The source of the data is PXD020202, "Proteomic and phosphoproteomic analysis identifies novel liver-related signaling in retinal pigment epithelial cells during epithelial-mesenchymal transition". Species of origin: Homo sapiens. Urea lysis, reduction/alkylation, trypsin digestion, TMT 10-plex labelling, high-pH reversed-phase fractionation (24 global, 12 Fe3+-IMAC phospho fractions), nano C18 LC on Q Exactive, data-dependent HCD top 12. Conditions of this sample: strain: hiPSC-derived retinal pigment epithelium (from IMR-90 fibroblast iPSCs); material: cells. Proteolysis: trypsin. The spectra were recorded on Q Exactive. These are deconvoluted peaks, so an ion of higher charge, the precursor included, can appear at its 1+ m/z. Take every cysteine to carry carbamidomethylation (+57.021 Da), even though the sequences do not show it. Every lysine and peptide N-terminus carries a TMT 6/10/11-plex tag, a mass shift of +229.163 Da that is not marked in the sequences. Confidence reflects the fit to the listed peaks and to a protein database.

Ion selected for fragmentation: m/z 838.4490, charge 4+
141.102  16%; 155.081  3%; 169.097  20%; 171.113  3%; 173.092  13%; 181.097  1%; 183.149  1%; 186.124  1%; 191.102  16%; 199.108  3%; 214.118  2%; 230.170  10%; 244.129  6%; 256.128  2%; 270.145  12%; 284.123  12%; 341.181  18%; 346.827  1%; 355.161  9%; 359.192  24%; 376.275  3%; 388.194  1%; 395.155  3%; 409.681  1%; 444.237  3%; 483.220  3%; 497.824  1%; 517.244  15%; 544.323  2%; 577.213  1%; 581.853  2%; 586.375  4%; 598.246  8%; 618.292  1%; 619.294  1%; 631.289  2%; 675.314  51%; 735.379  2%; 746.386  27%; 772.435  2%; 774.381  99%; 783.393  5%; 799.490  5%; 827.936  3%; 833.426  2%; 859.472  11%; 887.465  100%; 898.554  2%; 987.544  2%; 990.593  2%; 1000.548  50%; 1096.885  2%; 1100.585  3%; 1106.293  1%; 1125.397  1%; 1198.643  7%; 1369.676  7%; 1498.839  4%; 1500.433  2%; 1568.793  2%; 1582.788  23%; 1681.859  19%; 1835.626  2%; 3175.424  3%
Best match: GDDTGVLLPTPGEAQDADLKDVNVIPATA
How sure: 90%
Calculated mass: 3349.7659 Da | Precursor error: +0.3 ppm | Explained intensity: 82% | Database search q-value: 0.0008 | Taxon: Homo sapiens
What each peak is: 141.102 -> internal-PA-CO, 155.081 -> internal-PG, 169.097 -> internal-PA, 171.113 -> internal-PT-CO, 173.092 -> y2-H2O, 181.097 -> internal-PT-H2O, 186.124 -> internal-VN-CO, 191.102 -> y2, 199.108 -> internal-PT, 214.118 -> internal-VN, 230.170 -> whole tag, 244.129 -> y3-H2O, 256.128 -> internal-TPG, 270.145 -> internal-PAT, 284.123 -> internal-PGE, 341.181 -> y4-H2O, 355.161 -> internal-PGEA, 359.192 -> y4, 483.220 -> internal-PGEAQ, 517.244 -> b3, 586.375 -> internal-DLK, 598.246 -> internal-PGEAQD, 618.292 -> b4, 675.314 -> b5, 746.386 -> a6, 774.381 -> b6, 859.472 -> a7, 887.465 -> b7, 1000.548 -> b8, 1198.643 -> b10